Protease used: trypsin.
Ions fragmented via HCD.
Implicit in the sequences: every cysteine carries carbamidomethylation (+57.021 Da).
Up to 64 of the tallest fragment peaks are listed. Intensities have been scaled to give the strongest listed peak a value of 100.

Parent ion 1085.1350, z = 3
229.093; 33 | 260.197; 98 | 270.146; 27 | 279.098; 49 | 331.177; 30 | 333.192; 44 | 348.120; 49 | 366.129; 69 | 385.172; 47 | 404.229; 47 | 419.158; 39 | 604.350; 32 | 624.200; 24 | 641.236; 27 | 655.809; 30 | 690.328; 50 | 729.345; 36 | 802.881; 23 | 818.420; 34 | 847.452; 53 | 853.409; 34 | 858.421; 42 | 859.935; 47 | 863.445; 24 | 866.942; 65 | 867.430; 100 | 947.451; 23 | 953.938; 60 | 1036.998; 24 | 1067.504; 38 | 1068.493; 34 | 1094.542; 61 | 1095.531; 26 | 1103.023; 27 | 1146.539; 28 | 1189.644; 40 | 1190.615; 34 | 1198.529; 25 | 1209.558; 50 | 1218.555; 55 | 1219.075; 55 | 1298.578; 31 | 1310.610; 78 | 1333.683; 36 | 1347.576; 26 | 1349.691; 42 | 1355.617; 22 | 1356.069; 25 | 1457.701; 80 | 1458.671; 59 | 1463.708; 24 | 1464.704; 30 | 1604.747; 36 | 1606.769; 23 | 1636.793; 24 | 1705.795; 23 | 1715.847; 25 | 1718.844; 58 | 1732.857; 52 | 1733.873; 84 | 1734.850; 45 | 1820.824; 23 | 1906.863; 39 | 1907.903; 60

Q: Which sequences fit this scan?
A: SNNNNNCGSSANISNTFFTDFEKGEEDLK
Confidence: 90%
Close rivals: nothing close

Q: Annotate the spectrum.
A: 260.20 -> y2, 1457.70 -> y12, 1310.61 -> y11, 1094.54 -> y9, 953.94 -> y16^2, 1218.56 -> y22^2, 1209.56 -> y10, 690.33 -> y6, 1906.86 -> y16, 1067.50 -> y18^2, 1604.75 -> y13, 729.35 -> y12^2, 818.42 -> y7, 853.41 -> y14^2, 1298.58 -> y23^2, 655.81 -> y11^2, 1146.54 -> y20^2, 641.24 -> b6-17, 1103.02 -> y19^2, 802.88 -> y13^2, 1705.80 -> y14, 947.45 -> y8, 1355.62 -> y24^2

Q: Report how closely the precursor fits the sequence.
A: That is an error of -2.2 ppm, since the calculated m/z is 1085.1373.